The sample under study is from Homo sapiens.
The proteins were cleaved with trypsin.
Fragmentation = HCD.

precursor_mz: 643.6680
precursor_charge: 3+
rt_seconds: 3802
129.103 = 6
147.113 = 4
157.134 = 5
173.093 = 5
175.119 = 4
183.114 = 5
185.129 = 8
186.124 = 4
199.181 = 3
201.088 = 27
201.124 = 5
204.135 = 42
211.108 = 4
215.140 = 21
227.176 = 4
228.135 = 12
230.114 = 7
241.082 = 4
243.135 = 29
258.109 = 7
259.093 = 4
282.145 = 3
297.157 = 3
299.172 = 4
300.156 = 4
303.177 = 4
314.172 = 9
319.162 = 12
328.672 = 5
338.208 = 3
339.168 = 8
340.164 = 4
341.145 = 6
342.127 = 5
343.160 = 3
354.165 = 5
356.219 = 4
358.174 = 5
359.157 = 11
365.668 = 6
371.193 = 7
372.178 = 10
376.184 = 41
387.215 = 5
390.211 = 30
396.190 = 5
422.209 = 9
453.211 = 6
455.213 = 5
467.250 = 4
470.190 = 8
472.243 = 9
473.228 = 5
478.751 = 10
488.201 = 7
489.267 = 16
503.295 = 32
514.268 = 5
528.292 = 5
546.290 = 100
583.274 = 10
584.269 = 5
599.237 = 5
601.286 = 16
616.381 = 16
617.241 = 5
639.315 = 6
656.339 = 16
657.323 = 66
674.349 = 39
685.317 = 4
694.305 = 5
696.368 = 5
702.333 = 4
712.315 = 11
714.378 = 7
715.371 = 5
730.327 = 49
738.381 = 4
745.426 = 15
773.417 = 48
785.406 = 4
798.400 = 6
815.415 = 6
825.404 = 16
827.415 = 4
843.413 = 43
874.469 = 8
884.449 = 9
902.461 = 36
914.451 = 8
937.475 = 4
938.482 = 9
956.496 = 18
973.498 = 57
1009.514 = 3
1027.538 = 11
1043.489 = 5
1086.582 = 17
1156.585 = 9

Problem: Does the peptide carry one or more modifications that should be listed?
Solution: No, none to report.

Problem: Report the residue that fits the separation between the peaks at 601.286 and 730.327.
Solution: The distance between the peaks is 129.041, which fits the residue mass of glutamate (E), 129.043.

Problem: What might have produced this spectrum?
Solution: LEETQELLAEVQGLGDGK (high, 99%)

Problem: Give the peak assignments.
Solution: y1-H2O at 129.10 | y1 at 147.11 | int(LA-CO) at 157.13 | int(AE-CO) at 173.09 | int(LA) at 185.13 | y2-H2O at 186.12 | int(LL-CO) at 199.18 | int(AE) at 201.09 | y2 at 204.14 | a2 at 215.14 | int(LL) at 227.18 | int(VQ) at 228.14 | int(TQ) at 230.11 | int(EE-H2O) at 241.08 | b2 at 243.14 | int(QE) at 258.11 | int(EE) at 259.09 | int(AEV-H2O) at 282.15 | int(QGL) at 299.17 | int(AEV) at 300.16 | int(LAE) at 314.17 | y3 at 319.16 | y7-H2O^2+ at 328.67 | int(ELL-H2O) at 338.21 | int(GLGD) at 343.16 | b3-H2O at 354.17 | int(ELL) at 356.22 | y4-H2O at 358.17 | y4-NH3 at 359.16 | int(QEL) at 371.19 | b3 at 372.18 | y4 at 376.18 | y8^2+ at 387.22 | b4-H2O at 455.21 | y5-NH3 at 472.24 | b4 at 473.23 | int(EETQ) at 488.20 | y5 at 489.27 | y6 at 546.29 | b5-H2O at 583.27 | b5 at 601.29 | y7-H2O at 656.34 | y7-NH3 at 657.32 | y7 at 674.35 | a6 at 702.33 | b6-H2O at 712.32 | b6 at 730.33 | y8 at 773.42 | a7 at 815.42 | b7-H2O at 825.40 | b7 at 843.41 | y9-H2O at 884.45 | y9 at 902.46 | b8-H2O at 938.48 | b8 at 956.50 | y10 at 973.50 | b9-H2O at 1009.51 | b9 at 1027.54 | y11 at 1086.58 | b10 at 1156.59

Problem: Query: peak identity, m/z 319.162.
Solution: At m/z 319.162: y3, corresponding to the last 3 residues (DGK), charge 1+.

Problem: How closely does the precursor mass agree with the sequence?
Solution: Theory gives m/z 643.6652; the error is then +4.3 ppm.